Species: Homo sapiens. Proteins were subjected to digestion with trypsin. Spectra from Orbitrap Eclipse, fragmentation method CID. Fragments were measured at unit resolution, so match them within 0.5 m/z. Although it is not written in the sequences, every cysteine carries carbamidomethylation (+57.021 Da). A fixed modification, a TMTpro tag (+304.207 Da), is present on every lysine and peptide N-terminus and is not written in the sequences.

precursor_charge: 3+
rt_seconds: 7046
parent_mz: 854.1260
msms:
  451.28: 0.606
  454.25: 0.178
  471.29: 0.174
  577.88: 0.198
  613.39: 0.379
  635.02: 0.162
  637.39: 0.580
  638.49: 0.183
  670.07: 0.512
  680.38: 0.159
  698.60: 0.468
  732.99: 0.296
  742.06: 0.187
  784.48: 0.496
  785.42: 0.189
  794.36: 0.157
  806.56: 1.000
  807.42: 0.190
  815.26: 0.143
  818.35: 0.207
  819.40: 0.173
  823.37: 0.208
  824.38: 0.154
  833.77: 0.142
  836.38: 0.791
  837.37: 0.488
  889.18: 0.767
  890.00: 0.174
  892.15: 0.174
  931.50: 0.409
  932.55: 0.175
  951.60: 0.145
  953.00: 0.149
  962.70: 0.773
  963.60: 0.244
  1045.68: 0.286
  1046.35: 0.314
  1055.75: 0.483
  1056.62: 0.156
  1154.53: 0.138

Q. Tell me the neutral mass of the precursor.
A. That works out to 2559.356 Da: (m/z − 1.00728) × 3.

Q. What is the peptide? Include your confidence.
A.
1. ISEEEYVALGSFFFWK	high, 99%

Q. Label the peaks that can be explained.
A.
y1 +K 451.28
y2 +W 637.39
y3 +F 784.48
y4 +F 931.50
b7 1154.53
b8++ +A 613.39
b9++ +L 670.07
b10++ +G 698.60
b11++ +S 742.06
b12++ +F 815.26
b13++ +F 889.18
b14++ +F 962.70
b15++ +W 1055.75
b11-H2O++ 732.99
b12-H2O++ 806.56
y2 isotope 638.49
y3 isotope 785.42
y4 isotope 932.55

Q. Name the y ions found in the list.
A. y1, y2, y3 and y4.

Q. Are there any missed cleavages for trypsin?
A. No, none.

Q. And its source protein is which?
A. Rab3 GTPase-activating protein non-catalytic subunit (RAB3GAP2, Q9H2M9), residues 729 to 744.